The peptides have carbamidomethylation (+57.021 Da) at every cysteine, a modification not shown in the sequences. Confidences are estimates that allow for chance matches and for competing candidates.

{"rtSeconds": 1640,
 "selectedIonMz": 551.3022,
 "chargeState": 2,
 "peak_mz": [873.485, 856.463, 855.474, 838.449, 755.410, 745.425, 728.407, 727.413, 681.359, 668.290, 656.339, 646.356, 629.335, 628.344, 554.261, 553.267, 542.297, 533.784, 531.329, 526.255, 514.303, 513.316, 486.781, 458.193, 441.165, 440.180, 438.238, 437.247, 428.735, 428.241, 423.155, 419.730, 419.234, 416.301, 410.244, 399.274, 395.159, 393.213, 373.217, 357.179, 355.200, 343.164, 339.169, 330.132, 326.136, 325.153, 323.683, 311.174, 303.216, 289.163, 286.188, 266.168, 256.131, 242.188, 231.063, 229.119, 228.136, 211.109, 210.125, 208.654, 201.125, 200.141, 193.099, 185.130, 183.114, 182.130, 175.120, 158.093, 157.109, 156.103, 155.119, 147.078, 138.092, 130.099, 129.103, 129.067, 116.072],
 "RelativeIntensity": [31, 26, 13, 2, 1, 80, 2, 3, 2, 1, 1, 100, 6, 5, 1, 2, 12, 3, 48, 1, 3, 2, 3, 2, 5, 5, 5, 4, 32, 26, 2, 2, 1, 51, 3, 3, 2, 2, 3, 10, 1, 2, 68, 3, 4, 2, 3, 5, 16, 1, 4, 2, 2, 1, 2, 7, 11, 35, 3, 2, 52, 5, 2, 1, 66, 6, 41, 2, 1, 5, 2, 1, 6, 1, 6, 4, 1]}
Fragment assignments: y5 = 646.356; y6 = 745.425; b3-H2O = 339.169; a2 = 201.125; y3 = 416.301; y4 = 531.329; y1 = 175.120; b2-H2O = 211.109; y7-NH3++ = 428.735; y7 = 873.485; y7-NH3 = 856.463; y7-H2O++ = 428.241; y2 = 303.216; y7-H2O = 855.474; precursor-H2O++ = 542.297; internal-VQ = 228.136; b3 = 357.179; b2 = 229.119; y5-NH3 = 629.335; b4-H2O = 438.238; internal-VQ-CO = 200.141; y5-H2O = 628.344; y7++ = 437.247; y2-NH3 = 286.188; y6-H2O = 727.413; y3-NH3 = 399.274; y5++ = 323.683; internal-VDD = 330.132; y6++ = 373.217; y4-NH3 = 514.303; y8++ = 486.781; b5-H2O = 553.267; y4-H2O = 513.316; internal-QVD = 343.164; internal-DD = 231.063; internal-QVDD = 458.193; y1-NH3 = 158.093; y4++ = 266.168; y1-H2O = 157.109; internal-IK = 242.188; b6-H2O = 668.290
Candidate sequences:
* EVQVDDIKR (prob. 99%)
Modifications: none
Molecular formula: C46H80N14O17
Source protein: RuvB-like 2 (RUVBL2, Q9Y230)
Location: 420-428
Protein's organism: Homo sapiens

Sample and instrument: The sample comes from Homo sapiens. The peptide ions were fragmented by HCD.